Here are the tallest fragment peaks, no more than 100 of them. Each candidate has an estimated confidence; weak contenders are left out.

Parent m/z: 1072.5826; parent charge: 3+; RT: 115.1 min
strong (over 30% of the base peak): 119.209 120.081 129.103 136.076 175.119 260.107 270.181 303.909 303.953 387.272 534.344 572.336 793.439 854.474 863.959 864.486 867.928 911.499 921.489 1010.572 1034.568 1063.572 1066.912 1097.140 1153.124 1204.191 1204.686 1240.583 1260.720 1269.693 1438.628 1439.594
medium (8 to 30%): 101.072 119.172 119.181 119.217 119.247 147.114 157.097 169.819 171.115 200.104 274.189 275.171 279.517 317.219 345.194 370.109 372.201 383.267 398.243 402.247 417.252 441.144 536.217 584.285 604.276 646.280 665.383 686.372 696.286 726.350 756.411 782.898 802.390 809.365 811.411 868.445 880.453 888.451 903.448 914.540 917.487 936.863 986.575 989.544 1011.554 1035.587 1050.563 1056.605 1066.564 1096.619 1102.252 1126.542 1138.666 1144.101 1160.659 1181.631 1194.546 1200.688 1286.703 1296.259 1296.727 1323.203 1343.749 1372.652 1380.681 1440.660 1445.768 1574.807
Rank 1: YSSASEAISKADGLAILGVLMKVGPANPSLQK
Reliability: confident
Other contenders: none
Elemental formula: C142H239N37O45S; Monoisotopic mass: 3214.7271 Da; Bond coverage: 18 of 31; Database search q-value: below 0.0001
Assigned peaks: 911.499 (y9); 1010.572 (y10); 1204.686 (y24²⁺ M+1); 1153.124 (b23²⁺); 854.474 (y8); 572.336 (y5); 270.181 (LGV internal); 1066.912 (precursor-NH3³⁺); 1260.720 (y25²⁺); 129.103 (y1-H2O); 1269.693 (y12); 136.076 (imm(Y)); 1204.191 (y24²⁺); 1066.564 (precursor-H2O³⁺); 1138.666 (y11); 1096.619 (y22²⁺); 275.171 (y2); 809.365 (b8); 782.898 (b16²⁺); 726.350 (b15²⁺); 1296.259 (y26²⁺); 1380.681 (b14); 696.286 (b7); 1181.631 (b24²⁺); 147.114 (y1); 1144.101 (b23-H2O²⁺); 1160.659 (y23²⁺); 917.487 (b19²⁺); 101.072 (imm(Q)); 383.267 (ILGV internal); 686.372 (y6)

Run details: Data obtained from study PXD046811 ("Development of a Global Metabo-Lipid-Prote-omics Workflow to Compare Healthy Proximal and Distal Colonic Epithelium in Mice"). Species of origin: Mus musculus. MTBE/MeOH/NH4Cl extraction; protein pellet lysed in urea, reduced, alkylated, trypsin digested, C18 desalted; nanoLC Q Exactive HF-X, DDA, positive mode. The sample: genotype: wild type; health: healthy. Proteolytic enzyme: trypsin. Spectra from Q Exactive HF-X, fragmentation method HCD.